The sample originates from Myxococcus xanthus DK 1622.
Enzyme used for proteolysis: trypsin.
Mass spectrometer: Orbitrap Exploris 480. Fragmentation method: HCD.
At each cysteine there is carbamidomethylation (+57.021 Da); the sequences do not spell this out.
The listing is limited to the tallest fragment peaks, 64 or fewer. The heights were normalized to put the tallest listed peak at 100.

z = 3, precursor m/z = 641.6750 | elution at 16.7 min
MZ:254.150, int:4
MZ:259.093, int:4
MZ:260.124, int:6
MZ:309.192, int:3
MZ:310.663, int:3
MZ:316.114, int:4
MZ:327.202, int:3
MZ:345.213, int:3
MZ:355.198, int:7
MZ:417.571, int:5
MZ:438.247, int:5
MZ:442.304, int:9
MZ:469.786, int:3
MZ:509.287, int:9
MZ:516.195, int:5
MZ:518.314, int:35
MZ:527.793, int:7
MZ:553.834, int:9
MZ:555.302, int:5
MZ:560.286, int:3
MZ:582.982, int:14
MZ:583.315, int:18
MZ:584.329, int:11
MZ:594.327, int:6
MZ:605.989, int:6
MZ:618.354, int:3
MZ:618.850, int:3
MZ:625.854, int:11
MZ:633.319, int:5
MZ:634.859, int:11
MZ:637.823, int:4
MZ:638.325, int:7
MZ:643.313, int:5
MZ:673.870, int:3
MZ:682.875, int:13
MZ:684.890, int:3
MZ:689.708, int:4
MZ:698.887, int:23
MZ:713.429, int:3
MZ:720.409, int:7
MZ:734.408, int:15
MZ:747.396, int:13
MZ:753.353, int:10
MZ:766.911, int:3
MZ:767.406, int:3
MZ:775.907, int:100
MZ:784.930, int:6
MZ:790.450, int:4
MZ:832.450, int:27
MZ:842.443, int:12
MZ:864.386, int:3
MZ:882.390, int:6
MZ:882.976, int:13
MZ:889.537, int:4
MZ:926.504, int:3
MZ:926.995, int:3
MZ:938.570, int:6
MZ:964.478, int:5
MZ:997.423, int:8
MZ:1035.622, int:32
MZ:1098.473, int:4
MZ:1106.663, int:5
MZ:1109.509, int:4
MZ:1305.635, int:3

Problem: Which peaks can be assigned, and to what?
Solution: 259.093: internal EE | 260.124: b(3) | 316.114: internal GEE | 355.198: b(4)-H2O | 442.304: y(4) | 469.786: y(9)^2+ | 518.314: y(10)^2+ | 553.834: y(11)^2+ | 555.302: y(16)^3+ | 594.327: internal PPKEAA | 618.354: y(12)^2+ | 618.850: y(12)^2+ isotope | 673.870: y(13)-H2O^2+ | 682.875: y(13)^2+ | 713.429: y(7) | 747.396: y(14)^2+ | 766.911: y(15)-H2O^2+ | 767.406: y(15)-H2O^2+ isotope | 775.907: y(15)^2+ | 832.450: y(16)^2+ | 882.976: y(17)^2+ | 938.570: y(9) | 1035.622: y(10) | 1106.663: y(11)

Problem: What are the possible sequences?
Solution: ASTLGEEEAPPKEAAPVVK - 99%
Probably mixed in: TRVNAIRDQLTQATDEDEAGHPK [z=4] - 438.247: y(4) | 509.287: y(5) | 638.325: y(6) | 753.353: y(7) | 997.423: y(9) | 1098.473: y(10)